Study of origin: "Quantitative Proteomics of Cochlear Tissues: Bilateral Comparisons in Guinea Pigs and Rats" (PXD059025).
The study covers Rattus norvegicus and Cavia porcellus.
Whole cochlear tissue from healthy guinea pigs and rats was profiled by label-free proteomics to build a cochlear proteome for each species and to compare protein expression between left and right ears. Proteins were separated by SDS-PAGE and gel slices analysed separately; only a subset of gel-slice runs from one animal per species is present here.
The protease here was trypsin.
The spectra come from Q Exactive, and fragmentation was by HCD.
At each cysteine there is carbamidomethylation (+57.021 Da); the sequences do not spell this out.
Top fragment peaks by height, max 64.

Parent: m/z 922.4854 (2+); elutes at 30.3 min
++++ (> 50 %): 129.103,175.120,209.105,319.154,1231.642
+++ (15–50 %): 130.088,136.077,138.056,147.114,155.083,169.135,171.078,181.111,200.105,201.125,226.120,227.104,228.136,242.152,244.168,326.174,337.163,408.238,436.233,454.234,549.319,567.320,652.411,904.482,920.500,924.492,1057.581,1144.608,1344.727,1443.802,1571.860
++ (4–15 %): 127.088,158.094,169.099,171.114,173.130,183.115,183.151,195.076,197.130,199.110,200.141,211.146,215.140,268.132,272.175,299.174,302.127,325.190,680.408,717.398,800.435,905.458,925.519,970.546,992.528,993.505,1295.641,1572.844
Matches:
1. HAQVISSSGIM[Oxidation]SLGIGDR [90%]
Modified residues: oxidation on M11 | Chemical formula: C76H130N24O27S | Precursor error: +16.5 ppm | Matched intensity: 46% | Bonds covered: 6 of 17 | Precursor neutral mass: 1842.956 Da | Order not fixed by the main ion series: H1-A2, S6-M11, S12-D17
Explained peaks: [(158.094, "y1-NH3"), (175.120, "y1"), (181.111, "a2"), (209.105, "b2"), (228.136, "GIG internal"), (299.174, "AQV internal"), (319.154, "b3-H2O"), (337.163, "b3"), (408.238, "a4"), (436.233, "b4"), (549.319, "b5"), (717.398, "y7"), (800.435, "y8-CH4SO"), (970.546, "y10-CH4SO"), (1144.608, "y12-CH4SO"), (1231.642, "y13-CH4SO"), (1295.641, "y13"), (1344.727, "y14-CH4SO"), (1443.802, "y15-CH4SO"), (1571.860, "y16-CH4SO")]